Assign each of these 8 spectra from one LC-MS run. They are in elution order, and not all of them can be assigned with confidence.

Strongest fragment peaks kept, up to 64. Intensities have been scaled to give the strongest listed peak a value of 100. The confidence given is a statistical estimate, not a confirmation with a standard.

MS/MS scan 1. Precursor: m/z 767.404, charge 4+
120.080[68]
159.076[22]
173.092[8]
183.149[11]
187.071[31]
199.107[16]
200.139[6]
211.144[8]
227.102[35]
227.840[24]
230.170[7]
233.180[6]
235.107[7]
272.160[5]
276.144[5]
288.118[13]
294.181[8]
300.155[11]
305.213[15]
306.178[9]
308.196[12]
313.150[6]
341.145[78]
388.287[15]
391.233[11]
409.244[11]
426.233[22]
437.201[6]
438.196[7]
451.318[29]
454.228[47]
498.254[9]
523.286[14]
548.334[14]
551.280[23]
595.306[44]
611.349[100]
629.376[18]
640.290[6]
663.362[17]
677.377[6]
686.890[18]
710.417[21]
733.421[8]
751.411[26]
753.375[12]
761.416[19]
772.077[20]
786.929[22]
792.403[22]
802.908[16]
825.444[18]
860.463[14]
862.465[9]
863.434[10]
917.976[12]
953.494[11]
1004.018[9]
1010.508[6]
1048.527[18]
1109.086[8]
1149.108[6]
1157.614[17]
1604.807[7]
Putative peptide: DAIPENLPPLTADFAEDK[+304.2071]DVC[+57.0215]K[+304.2071] - 99%
Elemental formula: C123[13C]14H218N28[15N]4O44S | Stretches of unproven order: D1-A2, P4-N6, P9-L10
Peaks accounted for:
120.080	imm(F)
159.076	a2
173.092	TA internal
183.149	IP-28 internal
187.071	b2
199.107	PE-28 internal
211.144	IP internal
227.102	PE internal
272.160	a3
288.118	TAD internal
300.155	b3
305.213	tag ion
306.178	y2^2+
308.196	LPP internal
341.145	PEN internal
409.244	PPLT internal
451.318	y1
454.228	IPEN internal
498.254	PLTAD internal
548.334	DK[+304.2071] internal
551.280	PENLP internal
595.306	PPLTAD internal
611.349	y2
629.376	y5^2+
640.290	b6
663.362	DK[+304.2071]D internal
677.377	EDK[+304.2071] internal
686.890	y6^2+
710.417	y3
751.411	y7^2+
753.375	b7
772.077	y15^3+
786.929	y8^2+
792.403	EDK[+304.2071]D internal
825.444	y4
860.463	y9^2+
917.976	y10^2+
953.494	y11^2+
1004.018	y12^2+
1109.086	y14^2+
1149.108	y15-17^2+
1157.614	y15^2+

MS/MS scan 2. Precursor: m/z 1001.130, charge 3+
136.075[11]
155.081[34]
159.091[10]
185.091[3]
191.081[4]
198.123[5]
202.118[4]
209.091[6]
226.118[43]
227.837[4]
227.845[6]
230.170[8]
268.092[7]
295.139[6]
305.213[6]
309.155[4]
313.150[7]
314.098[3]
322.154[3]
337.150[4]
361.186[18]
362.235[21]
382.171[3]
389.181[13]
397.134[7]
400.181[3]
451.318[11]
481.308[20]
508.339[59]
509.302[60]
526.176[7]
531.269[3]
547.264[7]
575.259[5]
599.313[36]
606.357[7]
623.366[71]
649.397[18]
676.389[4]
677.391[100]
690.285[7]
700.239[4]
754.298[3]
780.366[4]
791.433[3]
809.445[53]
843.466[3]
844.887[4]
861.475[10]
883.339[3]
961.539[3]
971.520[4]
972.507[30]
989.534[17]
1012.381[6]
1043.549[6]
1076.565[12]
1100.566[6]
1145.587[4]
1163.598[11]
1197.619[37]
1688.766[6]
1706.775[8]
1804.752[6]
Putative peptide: [+304.2071]-GFPAPSQSSTS[+79.9663]DEEPGAYWN[+0.9840]GK[+304.2071] - 90%
Elemental formula: C117[13C]14H192N27[15N]4O47P | Stretches of unproven order: P5-S6, T10-E14
Peaks accounted for:
136.075	imm(Y)
155.081	PG internal
159.091	imm(W)
185.091	PS internal
226.118	PGA internal
295.139	PSQ-18 internal
305.213	tag ion
313.150	PSQ internal
362.235	b1
389.181	PGAY internal
400.181	PSQS internal
451.318	y1
481.308	a2
508.339	y2
509.302	b2
575.259	PGAYW internal
599.313	y8^2+
606.357	b3
623.366	y3
649.397	a4
677.391	b4
690.285	PGAYWN[+0.9840] internal
791.433	y4-18
809.445	y4
843.466	b6-18
861.475	b6
961.539	a7
971.520	b7-18
972.507	y5
989.534	b7
1043.549	y6
1076.565	b8
1100.566	y7
1145.587	b9-18
1163.598	b9
1197.619	y8
1706.775	b14-98
1804.752	b14

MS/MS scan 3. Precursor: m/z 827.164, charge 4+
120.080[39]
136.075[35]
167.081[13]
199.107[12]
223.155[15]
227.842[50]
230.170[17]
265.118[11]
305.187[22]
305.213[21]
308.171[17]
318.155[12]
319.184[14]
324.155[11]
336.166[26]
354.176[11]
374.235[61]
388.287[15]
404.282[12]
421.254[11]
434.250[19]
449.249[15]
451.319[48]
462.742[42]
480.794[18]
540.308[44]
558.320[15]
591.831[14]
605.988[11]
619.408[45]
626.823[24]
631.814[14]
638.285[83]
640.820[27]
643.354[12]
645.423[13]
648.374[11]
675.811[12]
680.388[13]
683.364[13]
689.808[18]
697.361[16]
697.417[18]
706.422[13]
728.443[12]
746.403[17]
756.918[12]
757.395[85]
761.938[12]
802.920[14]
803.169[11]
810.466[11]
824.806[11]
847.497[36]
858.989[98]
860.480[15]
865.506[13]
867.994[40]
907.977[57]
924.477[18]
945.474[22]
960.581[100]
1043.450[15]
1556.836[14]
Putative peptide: [+304.2071]-S[+79.9663]PS[+79.9663]PPLPTHIPPEPPRT[+79.9663]PPFPAK[+304.2071] - 90%; alternatively [+304.2071]-S[+79.9663]PSPPLPT[+79.9663]HIPPEPPRT[+79.9663]PPFPAK[+304.2071] - 5%
Too few site-determining ions to place the modification firmly.
Elemental formula: C132[13C]14H230N31[15N]4O45P3 | Stretches of unproven order: P2-L6, P7-H9, P11-E13, P14-T17, P18-F20, P21-A22
Peaks accounted for, assuming the first:
120.080	imm(F)
199.107	PT internal
305.213	tag ion
318.155	PTH-18 internal
324.155	PPE internal
336.166	PTH internal
449.249	LPTH internal
451.319	y1
480.794	y6^2+
619.408	y3
638.285	b3-98
640.820	b9-98^2+
643.354	y14^3+
689.808	b9^2+
697.361	b10-98^2+
697.417	y10-98^2+
746.403	y10^2+
761.938	y11-98^2+
810.466	y12-98^2+
858.989	y13-98^2+
907.977	y13^2+
945.474	y22^3+
960.581	y6
1043.450	b6

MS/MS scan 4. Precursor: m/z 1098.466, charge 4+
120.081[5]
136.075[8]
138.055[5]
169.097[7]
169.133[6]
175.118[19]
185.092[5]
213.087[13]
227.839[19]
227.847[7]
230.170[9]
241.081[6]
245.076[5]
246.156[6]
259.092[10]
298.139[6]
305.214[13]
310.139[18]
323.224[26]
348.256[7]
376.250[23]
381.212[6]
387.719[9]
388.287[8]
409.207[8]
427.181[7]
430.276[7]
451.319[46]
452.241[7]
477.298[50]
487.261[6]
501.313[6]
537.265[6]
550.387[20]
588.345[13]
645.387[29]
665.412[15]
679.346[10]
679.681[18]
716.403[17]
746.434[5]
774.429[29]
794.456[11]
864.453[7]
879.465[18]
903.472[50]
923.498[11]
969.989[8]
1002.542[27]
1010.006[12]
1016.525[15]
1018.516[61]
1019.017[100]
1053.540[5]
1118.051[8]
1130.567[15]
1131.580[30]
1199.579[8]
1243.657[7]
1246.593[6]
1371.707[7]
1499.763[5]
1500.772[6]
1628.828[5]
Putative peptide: [+304.2071]-ATPAEEVEDS[+79.9663]NDS[+79.9663]S[+79.9663]YSEPPDVQQQLNHYQSAALAR - 20%; alternatively [+304.2071]-ATPAEEVEDSNDS[+79.9663]S[+79.9663]YS[+79.9663]EPPDVQQQLNHYQSAALAR - 15%; alternatively [+304.2071]-ATPAEEVEDS[+79.9663]NDS[+79.9663]SYS[+79.9663]EPPDVQQQLNHYQSAALAR - 15%; alternatively [+304.2071]-ATPAEEVEDS[+79.9663]NDSS[+79.9663]YS[+79.9663]EPPDVQQQLNHYQSAALAR - 10%
Too few site-determining ions to place the modification firmly.
Peaks accounted for, assuming the first:
136.075	imm(Y)
169.097	PA internal
175.118	y1
185.092	PD-28 internal
213.087	PD internal
241.081	EE-18 internal
245.076	ED internal
246.156	y2
259.092	EE internal
298.139	PAE internal
305.214	tag ion
310.139	PPD internal
348.256	a1
376.250	b1
409.207	PPDV internal
427.181	PAEE internal
430.276	y4
477.298	b2
501.313	y5
537.265	PPDVQ internal
588.345	y6
645.387	b4
679.346	y18^3+
679.681	y18^3+ 13C
716.403	y7
746.434	a5
774.429	b5
879.465	y8
903.472	b6
969.989	y17^2+
1002.542	b7
1010.006	y18-17^2+
1016.525	y9
1018.516	y18^2+
1019.017	y18^2+ 13C
1130.567	y10
1131.580	b8
1199.579	y21-17^2+
1243.657	y11
1371.707	y12
1499.763	y13
1500.772	y13 13C

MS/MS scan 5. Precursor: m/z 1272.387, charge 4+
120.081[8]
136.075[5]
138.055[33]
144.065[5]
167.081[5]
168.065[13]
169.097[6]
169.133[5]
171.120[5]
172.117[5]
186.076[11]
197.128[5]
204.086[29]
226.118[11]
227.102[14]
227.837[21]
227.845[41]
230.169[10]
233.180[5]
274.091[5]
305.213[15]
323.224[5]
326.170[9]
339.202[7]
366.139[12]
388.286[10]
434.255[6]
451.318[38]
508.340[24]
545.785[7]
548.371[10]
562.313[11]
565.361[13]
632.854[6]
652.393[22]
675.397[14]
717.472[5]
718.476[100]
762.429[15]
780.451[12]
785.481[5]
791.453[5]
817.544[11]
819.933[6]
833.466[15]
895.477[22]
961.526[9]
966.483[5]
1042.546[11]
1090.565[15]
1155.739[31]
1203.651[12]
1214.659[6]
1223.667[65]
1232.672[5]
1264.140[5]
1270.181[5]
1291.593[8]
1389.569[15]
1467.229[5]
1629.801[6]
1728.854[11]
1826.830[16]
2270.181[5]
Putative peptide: [+304.2071]-EQLSAQELM[+15.9949]ESGLQIQK[+304.2071]S[+79.9663]PEPEVLSTQEDLFDQSNK[+304.2071] via the M+2 peak - 35%; alternatively [+304.2071]-EQLSAQELM[+15.9949]ES[+79.9663]GLQIQK[+304.2071]SPEPEVLSTQ[+0.9840]EDLFDQSNK[+304.2071] via the M+1 peak - 20%; alternatively [+304.2071]-EQLSAQELM[+15.9949]ES[+79.9663]GLQIQK[+304.2071]SPEPEVLSTQEDLFDQSNK[+304.2071] via the M+2 peak - 10%; alternatively [+304.2071]-EQLSAQELM[+15.9949]ESGLQIQK[+304.2071]SPEPEVLS[+79.9663]TQEDLFDQSNK[+304.2071] via the M+2 peak - 5%
Peaks accounted for, assuming the first:
120.081	imm(F)
305.213	tag ion
326.170	PEV internal
434.255	b1
451.318	y1
562.313	b2
565.361	y2
652.393	y3
675.397	b3
762.429	b4
780.451	y4
833.466	b5
895.477	y5
961.526	b6
1042.546	y6
1090.565	b7
1203.651	b8

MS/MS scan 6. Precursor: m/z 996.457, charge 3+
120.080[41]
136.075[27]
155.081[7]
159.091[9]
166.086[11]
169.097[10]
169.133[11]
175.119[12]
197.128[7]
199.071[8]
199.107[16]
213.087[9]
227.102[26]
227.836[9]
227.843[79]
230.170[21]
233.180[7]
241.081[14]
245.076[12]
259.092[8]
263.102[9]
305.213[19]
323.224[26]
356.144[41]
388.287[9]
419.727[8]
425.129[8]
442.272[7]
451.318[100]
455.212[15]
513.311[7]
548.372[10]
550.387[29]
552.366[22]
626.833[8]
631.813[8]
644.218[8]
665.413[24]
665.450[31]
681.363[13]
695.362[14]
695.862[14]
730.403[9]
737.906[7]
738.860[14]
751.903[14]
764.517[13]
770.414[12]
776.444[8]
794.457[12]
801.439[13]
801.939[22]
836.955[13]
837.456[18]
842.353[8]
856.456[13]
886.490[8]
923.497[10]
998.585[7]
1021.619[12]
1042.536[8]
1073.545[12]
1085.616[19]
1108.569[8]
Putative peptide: [+304.2071]-HAQGGTWYGVDINNEDIADNFEAF - 85%
Elemental formula: C127[13C]7H188N32[15N]2O44 | Stretches of unproven order: Q3-T6, Y8-G9, V10-D11, I12-A23
Peaks accounted for:
120.080	imm(F)
136.075	imm(Y)
159.091	imm(W)
166.086	y1
305.213	tag ion
419.727	b6-18^2+
442.272	b1
513.311	b2
631.813	b9^2+
738.860	b11^2+
856.456	b6
1042.536	b7

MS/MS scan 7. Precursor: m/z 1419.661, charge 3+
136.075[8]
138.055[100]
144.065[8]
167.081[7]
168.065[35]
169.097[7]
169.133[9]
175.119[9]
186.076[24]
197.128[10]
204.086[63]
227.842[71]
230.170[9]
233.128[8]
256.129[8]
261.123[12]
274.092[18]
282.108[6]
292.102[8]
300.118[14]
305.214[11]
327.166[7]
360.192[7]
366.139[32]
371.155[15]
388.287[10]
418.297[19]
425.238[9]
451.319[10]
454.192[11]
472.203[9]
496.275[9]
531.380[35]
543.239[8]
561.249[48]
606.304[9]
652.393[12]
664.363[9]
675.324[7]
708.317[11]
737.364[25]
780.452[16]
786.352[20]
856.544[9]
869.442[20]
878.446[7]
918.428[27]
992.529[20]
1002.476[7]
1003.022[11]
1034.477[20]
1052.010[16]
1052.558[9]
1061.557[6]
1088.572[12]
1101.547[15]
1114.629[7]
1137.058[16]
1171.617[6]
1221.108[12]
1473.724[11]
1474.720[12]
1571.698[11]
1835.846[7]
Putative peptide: [+304.2071]-LIPLDEEC[+57.0215]SM[+15.9949]DETPYVETLEPGGSGGS[+79.9663]PDGAGGSK[+304.2071] via the M+1 peak - 85%
Elemental formula: C164[13C]14H282N39[15N]4O70PS2 | Stretches of unproven order: P3-D5, C8-E20, P21-S27, P28-D29, G30-A31, G32-S34
Peaks accounted for:
136.075	imm(Y)
305.214	tag ion
360.192	PYV internal
418.297	b1
451.319	y1
531.380	b2
652.393	y4
737.364	y15-98^2+
780.452	y6
786.352	y15^2+
856.544	b5
878.446	y7-17
992.529	y8
1061.557	y9-98
1114.629	b7
1473.724	y15-98
1474.720	y15-98 13C
1571.698	y15
1835.846	b13-18

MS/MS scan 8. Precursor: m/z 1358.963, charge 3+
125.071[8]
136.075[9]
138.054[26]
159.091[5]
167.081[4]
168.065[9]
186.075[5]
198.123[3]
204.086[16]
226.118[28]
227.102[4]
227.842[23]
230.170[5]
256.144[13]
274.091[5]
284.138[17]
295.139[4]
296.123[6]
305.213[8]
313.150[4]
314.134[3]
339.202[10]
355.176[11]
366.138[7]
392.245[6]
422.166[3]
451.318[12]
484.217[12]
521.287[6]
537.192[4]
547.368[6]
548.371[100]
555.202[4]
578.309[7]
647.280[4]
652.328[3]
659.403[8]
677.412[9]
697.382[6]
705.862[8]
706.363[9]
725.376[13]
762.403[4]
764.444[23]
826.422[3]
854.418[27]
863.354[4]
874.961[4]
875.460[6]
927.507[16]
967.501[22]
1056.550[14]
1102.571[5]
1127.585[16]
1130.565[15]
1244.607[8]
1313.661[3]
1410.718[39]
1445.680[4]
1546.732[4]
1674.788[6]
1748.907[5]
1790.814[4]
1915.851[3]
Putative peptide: [+304.2071]-SEGFELYNNSTQN[+0.9840]GS[+79.9663]PESPQLPWAEYSEPK[+304.2071] - 85%
Elemental formula: C165[13C]14H263N38[15N]4O64P | Stretches of unproven order: N9-S10, N13-S18, P19-Q20
Peaks accounted for:
136.075	imm(Y)
159.091	imm(W)
198.123	PQ-28 internal
226.118	PQ internal
227.102	PE internal
256.144	PW-28 internal
284.138	PW internal
295.139	SPQ-18 internal
296.123	PES-18 internal
305.213	tag ion
313.150	SPQ internal
314.134	PES internal
339.202	PQL internal
355.176	PWA internal
392.245	b1
451.318	y1
484.217	PWAE internal
521.287	b2
548.371	y2
578.309	b3
647.280	PWAEY internal
652.328	PESPQL internal
659.403	y3-18
677.412	y3
697.382	a4
705.862	y9^2+
706.363	y9^2+ 13C
725.376	b4
762.403	y10^2+
764.444	y4
826.422	a5
854.418	b5
874.961	y12^2+
875.460	y12^2+ 13C
927.507	y5
967.501	b6
1056.550	y6
1102.571	a7
1127.585	y7
1130.565	b7
1244.607	b8
1313.661	y8
1410.718	y9
1445.680	b10
1546.732	b11
1674.788	b12
1748.907	y12
1915.851	b15-98

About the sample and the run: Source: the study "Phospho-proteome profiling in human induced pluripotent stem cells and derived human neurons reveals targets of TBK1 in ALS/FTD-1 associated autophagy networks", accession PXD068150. Sample: Homo sapiens. Experimental condition: method: TMTpro 18-plex, Orbitrap HCD MS2. Digestion: trypsin. Acquired with HCD fragmentation.